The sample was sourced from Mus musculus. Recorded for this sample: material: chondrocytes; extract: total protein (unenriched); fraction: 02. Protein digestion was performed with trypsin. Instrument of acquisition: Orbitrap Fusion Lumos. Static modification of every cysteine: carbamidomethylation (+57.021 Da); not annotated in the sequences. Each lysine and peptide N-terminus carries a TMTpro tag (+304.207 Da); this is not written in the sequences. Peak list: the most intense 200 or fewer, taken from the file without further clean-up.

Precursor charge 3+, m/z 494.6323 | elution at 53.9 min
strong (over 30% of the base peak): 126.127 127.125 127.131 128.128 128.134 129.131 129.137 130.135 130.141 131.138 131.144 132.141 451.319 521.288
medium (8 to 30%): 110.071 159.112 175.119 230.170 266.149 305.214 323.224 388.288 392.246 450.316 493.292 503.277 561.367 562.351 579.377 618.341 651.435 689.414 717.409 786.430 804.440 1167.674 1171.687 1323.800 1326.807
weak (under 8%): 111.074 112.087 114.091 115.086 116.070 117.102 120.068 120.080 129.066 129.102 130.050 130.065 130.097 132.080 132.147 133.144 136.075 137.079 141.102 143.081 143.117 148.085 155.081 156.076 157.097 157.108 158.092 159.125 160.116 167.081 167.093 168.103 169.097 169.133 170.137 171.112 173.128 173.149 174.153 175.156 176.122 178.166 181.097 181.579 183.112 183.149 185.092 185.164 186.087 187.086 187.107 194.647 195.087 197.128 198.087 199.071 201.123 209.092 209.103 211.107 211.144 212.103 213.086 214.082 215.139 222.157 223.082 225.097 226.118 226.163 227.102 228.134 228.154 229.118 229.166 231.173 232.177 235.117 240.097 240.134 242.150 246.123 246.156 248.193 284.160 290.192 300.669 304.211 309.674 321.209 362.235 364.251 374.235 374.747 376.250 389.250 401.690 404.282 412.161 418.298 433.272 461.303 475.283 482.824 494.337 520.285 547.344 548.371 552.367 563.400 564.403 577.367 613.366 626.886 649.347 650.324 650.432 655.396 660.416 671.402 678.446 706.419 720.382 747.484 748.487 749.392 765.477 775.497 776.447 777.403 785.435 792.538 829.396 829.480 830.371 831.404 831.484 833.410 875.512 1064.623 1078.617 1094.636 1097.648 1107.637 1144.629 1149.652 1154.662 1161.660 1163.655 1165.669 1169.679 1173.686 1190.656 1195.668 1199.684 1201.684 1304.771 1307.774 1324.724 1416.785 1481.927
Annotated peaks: 451.319 y1 +K, 226.163 y1(2+), 579.377 y2 +Q, 290.192 y2(2+), 678.446 y3 +V, 765.477 y4 +S, 392.246 b1 +S, 521.288 b2 +E, 618.341 b3 +P, 717.409 b4 +V, 804.440 b5 +S, 561.367 y2-H2O, 562.351 y2-NH3, 374.235 y4-H2O(2+), 503.277 b2-H2O, 786.430 b5-H2O, 364.251 a1, 689.414 a4, 776.447 a5, 159.112 int(VS-CO), 169.097 int(VS-H2O), 169.133 int(PV-CO), 187.107 int(VS), 197.128 int(PV), 209.092 int(EP-H2O), 227.102 int(EP), 228.134 int(VQ), 266.149 int(PVS-H2O), 284.160 int(PVS), 305.214 whole tag, 126.127 reporter ion, 127.125 reporter ion, 127.131 reporter ion, 128.128 reporter ion, 128.134 reporter ion, 129.131 reporter ion, 129.137 reporter ion, 130.135 reporter ion, 130.141 reporter ion, 131.138 reporter ion, 131.144 reporter ion, 132.141 reporter ion, 132.147 reporter ion, 133.144 reporter ion, 160.116 int(VS-CO) iso1, 170.137 int(PV-CO) iso1
Proposed sequence: SEPVSVQK (confidence 99%)
Precursor error: +0.3 ppm
Cleavages seen: 7 of 7
Species: Mus musculus
Stretches of unproven order: none